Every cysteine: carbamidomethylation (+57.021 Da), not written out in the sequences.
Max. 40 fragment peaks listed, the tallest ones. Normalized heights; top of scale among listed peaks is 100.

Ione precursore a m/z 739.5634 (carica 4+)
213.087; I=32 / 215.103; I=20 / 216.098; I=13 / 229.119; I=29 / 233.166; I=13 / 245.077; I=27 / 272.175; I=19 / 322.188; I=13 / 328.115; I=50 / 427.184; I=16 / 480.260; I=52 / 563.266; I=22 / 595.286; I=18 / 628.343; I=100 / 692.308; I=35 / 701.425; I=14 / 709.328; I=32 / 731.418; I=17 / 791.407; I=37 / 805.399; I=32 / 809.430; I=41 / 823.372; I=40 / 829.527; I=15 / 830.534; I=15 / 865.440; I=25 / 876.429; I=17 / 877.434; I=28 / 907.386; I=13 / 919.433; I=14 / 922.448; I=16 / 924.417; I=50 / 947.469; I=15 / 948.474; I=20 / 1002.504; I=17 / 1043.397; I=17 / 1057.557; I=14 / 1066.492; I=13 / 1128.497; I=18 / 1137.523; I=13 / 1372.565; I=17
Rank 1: LWDEDDGPDPDDVLDEGFTNNDGTFR as its M+1 isotope
Estimated probability: 90%
Modified residues: none
Monoisotopic mass: 2953.2162 Da
Share of listed intensity explained: 39%
Bonds covered: 9 of 25
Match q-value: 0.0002
Precursor neutral mass: 2954.224 Da (M+1 peak)
Peak identities: a2 at 272.175; y2 at 322.188; DPD internal at 328.115; PDDV internal at 427.184; y4 at 480.260; y5 at 595.286; y6-NH3 at 692.308; y6 at 709.328; y7 at 823.372; y8-NH3 at 907.386; y8 at 924.417; b9 at 1043.397; y10 at 1128.497; y12 at 1372.565

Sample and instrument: The sample was digested using trypsin. Peptides were fragmented with HCD.